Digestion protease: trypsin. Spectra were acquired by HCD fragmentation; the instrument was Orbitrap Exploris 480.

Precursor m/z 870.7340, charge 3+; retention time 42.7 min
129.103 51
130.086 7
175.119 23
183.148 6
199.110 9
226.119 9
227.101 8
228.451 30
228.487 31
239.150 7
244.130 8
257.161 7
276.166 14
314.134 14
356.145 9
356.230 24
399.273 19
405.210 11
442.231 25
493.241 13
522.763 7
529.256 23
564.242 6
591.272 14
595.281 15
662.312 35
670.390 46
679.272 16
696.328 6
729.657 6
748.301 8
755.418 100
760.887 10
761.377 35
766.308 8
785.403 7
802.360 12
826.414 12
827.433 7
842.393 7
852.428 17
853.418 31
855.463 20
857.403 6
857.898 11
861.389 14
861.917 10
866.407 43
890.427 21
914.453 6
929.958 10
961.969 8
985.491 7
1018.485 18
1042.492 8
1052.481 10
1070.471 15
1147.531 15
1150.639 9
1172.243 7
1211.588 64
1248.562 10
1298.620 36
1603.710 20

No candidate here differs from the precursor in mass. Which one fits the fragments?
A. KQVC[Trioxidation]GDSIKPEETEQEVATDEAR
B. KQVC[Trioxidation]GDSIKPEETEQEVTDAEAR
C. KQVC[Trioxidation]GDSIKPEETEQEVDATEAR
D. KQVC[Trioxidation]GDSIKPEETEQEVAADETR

D, KQVC[Trioxidation]GDSIKPEETEQEVAADETR. Matched b and y ions: 17 for A, 16 for B, 16 for C and 19 for D.

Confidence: 0.90
Fragment matches: 175.119: y1, 239.150: b2-H2O, 257.161: b2, 276.166: y2, 356.145: int PEE, 356.230: b3, 405.210: y3, 564.242: b5, 591.272: y5, 662.312: y6, 679.272: b6, 748.301: b7-H2O, 761.377: y7, 766.308: b7, 802.360: y14^2+, 857.403: y15-H2O^2+, 857.898: y15-NH3^2+, 861.389: b8-H2O, 866.407: y15^2+, 890.427: y8, 1018.485: y9, 1052.481: y19^2+, 1147.531: y10, 1248.562: y11, 1603.710: y14